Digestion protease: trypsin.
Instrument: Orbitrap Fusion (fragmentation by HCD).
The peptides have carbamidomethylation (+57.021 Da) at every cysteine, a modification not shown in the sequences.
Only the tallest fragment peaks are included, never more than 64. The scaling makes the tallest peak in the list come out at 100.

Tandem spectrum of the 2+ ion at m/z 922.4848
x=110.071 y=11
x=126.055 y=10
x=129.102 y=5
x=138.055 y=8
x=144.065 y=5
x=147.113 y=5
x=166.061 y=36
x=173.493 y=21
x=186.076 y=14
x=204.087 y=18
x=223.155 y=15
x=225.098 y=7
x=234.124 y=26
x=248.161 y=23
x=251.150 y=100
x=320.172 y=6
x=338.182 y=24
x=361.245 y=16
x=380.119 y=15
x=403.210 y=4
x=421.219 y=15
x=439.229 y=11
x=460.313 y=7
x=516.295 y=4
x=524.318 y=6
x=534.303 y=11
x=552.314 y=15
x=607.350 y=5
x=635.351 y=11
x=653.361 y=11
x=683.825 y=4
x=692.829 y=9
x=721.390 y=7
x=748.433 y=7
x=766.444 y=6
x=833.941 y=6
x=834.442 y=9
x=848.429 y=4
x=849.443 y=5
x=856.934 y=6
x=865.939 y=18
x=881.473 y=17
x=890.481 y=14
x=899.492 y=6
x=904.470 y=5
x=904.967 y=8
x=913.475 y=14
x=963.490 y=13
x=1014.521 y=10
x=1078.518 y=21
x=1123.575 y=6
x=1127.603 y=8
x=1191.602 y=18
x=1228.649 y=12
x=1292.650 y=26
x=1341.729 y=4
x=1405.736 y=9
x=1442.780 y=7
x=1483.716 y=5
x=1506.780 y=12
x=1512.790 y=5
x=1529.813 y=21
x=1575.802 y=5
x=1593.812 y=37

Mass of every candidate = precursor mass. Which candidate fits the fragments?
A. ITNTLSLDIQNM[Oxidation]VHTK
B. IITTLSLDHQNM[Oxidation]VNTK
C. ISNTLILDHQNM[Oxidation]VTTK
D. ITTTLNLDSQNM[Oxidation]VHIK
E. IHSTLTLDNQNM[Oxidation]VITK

Choice E, IHSTLTLDNQNM[Oxidation]VITK. In terms of matched b and y ions, the counts are 4 for A, 4 for B, 5 for C, 3 for D and 25 for E.

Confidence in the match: 0.99
Annotated peaks:
- 251.150: b2
- 1593.812: y14
- 1292.650: y11
- 338.182: b3
- 248.161: y2
- 1529.813: y14-CH4SO
- 1078.518: y9
- 865.939: y15++
- 1191.602: y10
- 881.473: b8
- 361.245: y3
- 552.314: b5
- 223.155: a2
- 421.219: b4-H2O
- 913.475: p-H2O++
- 890.481: p-CH4SO++
- 963.490: y8
- 1228.649: y11-CH4SO
- 1506.780: y13
- 534.303: b5-H2O
- 653.361: b6
- 110.071: immonium H
- 635.351: b6-H2O
- 439.229: b4
- 1014.521: y9-CH4SO
- 1405.736: y12
- 692.829: b12++
- 834.442: y15-CH4SO++ M+1
- 1127.603: y10-CH4SO
- 748.433: b7-H2O
- 225.098: HS internal
- 1442.780: y13-CH4SO
- 460.313: y4
- 721.390: y6
- 524.318: a5
- 320.172: b3-H2O
- 856.934: y15-H2O++
- 833.941: y15-CH4SO++
- 1123.575: b10
- 899.492: y8-CH4SO
- 766.444: b7
- 1575.802: y14-H2O
- 129.102: y1-H2O
- 849.443: y7
- 607.350: y5
- 147.113: y1
- 1483.716: b13
- 683.825: b12-H2O++
- 1341.729: y12-CH4SO